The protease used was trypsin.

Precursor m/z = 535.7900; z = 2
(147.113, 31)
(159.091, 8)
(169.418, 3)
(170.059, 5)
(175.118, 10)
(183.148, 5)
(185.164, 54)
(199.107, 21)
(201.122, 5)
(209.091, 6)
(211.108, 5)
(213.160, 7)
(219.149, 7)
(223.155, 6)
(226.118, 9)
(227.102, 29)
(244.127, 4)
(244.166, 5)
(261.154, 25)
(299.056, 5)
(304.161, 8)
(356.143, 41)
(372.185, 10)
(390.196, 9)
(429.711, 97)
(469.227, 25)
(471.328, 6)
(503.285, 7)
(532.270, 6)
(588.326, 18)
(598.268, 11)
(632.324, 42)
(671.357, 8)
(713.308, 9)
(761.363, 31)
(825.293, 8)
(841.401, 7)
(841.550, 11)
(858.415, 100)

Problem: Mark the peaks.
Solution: 147.11 is y(1) +K; 261.15 is y(2) +N; 390.20 is y(3) +E; 503.29 is y(4) +I; 632.32 is y(5) +E; 761.36 is y(6) +E; 858.42 is y(7) +P; 429.71 is y(7)(2+); 213.16 is b(2) +LV; 244.13 is y(2)-17; 372.19 is y(3)-18; 185.16 is a(2); 199.11 is PE-28 internal; 209.09 is PE-18 internal; 227.10 is PE internal; 356.14 is PEE internal; 469.23 is PEEI internal; 598.27 is PEEIE internal

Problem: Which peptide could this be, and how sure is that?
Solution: LVPEEIENK
P(correct): 99%

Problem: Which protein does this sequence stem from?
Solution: Peroxisomal 2,4-dienoyl-CoA reductase [(3E)-enoyl-CoA-producing] (At3g12800, Q9LTV6), residues 212 to 220 (not unique: other genes encoding it, 3).

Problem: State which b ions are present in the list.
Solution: b2.

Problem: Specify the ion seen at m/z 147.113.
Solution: Identity of m/z 147.113: y(1) - the last residue (K), charge 1+.